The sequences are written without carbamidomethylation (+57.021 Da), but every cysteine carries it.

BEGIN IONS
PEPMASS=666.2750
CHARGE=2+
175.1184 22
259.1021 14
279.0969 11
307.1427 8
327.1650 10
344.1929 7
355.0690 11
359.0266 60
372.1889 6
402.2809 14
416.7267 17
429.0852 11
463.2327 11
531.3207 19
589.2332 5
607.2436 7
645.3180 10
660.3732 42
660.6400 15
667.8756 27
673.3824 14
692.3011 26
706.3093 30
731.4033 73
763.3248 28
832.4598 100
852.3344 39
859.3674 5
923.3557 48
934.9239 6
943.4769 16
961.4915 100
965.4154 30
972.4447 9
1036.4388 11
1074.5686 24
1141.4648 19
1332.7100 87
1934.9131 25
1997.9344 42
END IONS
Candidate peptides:
* YDYYYNTDSK (tentative)
Precursor neutral mass: 1330.535 Da
Identified fragments:
279.0969  b2
1036.4388  y8-17

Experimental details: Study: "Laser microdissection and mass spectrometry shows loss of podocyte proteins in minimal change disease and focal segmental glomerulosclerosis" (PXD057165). Sample from Homo sapiens. The digesting enzyme was trypsin. The experiment used Q Exactive as its mass spectrometer.